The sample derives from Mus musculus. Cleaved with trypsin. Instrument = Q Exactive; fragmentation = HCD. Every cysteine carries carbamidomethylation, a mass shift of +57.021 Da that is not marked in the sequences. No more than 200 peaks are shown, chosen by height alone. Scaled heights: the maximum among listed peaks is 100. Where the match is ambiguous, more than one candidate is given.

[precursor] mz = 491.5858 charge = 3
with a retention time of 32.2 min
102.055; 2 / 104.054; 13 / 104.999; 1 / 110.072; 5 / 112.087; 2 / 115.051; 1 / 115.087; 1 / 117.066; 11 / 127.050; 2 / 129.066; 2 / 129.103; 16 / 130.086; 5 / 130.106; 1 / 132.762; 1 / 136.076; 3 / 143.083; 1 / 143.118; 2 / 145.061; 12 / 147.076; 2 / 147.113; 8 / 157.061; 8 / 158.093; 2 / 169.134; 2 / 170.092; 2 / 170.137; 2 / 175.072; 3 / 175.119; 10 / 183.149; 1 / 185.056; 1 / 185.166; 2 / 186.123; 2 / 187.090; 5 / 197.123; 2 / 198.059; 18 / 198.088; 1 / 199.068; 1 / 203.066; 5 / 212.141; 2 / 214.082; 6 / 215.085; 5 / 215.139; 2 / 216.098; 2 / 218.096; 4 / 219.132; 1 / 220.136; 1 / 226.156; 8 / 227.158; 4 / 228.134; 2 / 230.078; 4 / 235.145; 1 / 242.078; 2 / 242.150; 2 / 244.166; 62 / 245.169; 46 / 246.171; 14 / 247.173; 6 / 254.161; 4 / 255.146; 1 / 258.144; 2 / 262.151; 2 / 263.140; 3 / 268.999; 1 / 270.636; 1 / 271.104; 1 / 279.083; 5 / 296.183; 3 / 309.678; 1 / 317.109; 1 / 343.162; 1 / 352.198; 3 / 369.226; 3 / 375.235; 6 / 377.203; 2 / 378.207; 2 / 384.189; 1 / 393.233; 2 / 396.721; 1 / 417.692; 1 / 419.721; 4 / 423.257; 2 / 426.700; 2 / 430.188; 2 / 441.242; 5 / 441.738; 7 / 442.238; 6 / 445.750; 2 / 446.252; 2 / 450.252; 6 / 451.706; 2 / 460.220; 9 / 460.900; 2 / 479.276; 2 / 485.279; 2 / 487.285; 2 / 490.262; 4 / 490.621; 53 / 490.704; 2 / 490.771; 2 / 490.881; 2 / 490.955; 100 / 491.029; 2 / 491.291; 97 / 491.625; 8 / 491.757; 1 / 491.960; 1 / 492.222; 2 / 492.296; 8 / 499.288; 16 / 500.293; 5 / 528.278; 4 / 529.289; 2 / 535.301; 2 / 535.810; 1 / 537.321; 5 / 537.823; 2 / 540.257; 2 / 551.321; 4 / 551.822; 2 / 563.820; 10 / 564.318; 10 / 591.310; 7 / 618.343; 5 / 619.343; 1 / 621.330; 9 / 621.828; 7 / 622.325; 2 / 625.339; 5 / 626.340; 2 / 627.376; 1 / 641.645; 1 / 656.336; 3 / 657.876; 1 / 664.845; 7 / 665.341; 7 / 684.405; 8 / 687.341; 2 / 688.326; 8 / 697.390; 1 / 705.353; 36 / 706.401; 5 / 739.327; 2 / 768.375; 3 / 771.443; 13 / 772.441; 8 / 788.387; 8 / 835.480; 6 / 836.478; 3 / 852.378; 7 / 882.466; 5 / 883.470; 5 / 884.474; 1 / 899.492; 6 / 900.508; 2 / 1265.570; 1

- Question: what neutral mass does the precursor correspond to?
  Evaluating 3 × (m/z − 1.00728) gives 1471.736 Da.

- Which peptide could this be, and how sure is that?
  1. GSSDGGLQSGKPSAPK: 99%

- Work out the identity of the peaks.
  117.066 is a2; 127.050 is b2-18; 129.103 is y1-18; 130.086 is y1-17; 130.106 is y1-18+i; 145.061 is b2; 147.113 is y1; 214.082 is b3-18; 226.156 is y2-18; 228.134 is int GGL; 230.078 is int DGG; 244.166 is y2; 317.109 is int SDGG; 343.162 is int DGGL; 441.242 is y9-18(2+); 441.738 is y9-17(2+); 442.238 is y9-17(2+)+i; 450.252 is y9(2+); 499.288 is y5; 500.293 is y5+i; 535.301 is y11(2+); 563.820 is y12(2+); 564.318 is y12(2+)+i; 621.330 is y13(2+); 621.828 is y13(2+)+i; 622.325 is y13(2+)+2i; 656.336 is y14-17(2+); 664.845 is y14(2+); 665.341 is y14(2+)+i; 684.405 is y7; 771.443 is y8; 772.441 is y8+i; 882.466 is y9-17; 883.470 is y9-17+i; 884.474 is y9-17+2i; 899.492 is y9
Likely also present: M[+15.9949]MNTDLSR (2+, m/z 492.22): 175.119 is y1; 262.151 is y2; 279.083 is b2; 375.235 is y3; 490.262 is y4; 591.310 is y5; 705.353 is y6